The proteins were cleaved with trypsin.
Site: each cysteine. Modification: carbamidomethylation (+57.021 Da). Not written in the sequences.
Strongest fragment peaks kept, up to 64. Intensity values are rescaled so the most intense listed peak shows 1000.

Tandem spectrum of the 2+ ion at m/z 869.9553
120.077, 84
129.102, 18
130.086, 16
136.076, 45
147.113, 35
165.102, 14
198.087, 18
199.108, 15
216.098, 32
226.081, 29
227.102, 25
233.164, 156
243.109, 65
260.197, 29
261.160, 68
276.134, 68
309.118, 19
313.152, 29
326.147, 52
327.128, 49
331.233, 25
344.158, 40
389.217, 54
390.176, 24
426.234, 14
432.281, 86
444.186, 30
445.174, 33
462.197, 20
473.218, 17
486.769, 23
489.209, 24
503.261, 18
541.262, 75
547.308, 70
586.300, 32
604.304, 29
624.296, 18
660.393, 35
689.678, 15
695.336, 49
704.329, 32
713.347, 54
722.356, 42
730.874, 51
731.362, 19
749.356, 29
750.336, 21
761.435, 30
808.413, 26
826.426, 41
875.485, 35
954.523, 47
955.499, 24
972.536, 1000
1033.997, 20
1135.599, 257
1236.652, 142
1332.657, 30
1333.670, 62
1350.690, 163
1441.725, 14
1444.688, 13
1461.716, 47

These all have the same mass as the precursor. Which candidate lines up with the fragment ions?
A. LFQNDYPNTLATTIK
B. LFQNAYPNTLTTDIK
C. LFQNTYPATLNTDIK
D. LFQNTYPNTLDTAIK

Choose D, LFQNTYPNTLDTAIK. Matched ions (b and y): 7 for A, 7 for B, 12 for C and 17 for D.

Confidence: 99%
Peak identities: 972.536 (y9), 1135.599 (y10), 1350.690 (y12), 233.164 (a2), 1236.652 (y11), 432.281 (y4), 541.262 (internal PNTLD), 547.308 (y5), 261.160 (b2), 276.134 (internal FQ), 243.109 (internal QN), 1333.670 (y12-NH3), 389.217 (b3), 326.147 (internal QNT-H2O), 730.874 (y13-H2O²⁺), 954.523 (y9-H2O), 1461.716 (b13-H2O), 136.076 (imm(Y)), 344.158 (internal QNT), 660.393 (y6), 147.113 (y1), 875.485 (y8), 216.098 (internal NT), 586.300 (b5-H2O), 761.435 (y7), 313.152 (internal PNT), 749.356 (b6-H2O), 260.197 (y2), 604.304 (b5), 331.233 (y3), 955.499 (y9-NH3), 390.176 (internal FQN), 486.769 (y9²⁺), 731.362 (y13-NH3²⁺), 129.102 (y1-H2O), 198.087 (internal NT-H2O), 503.261 (b4), 130.086 (y1-NH3), 426.234 (internal PNTL)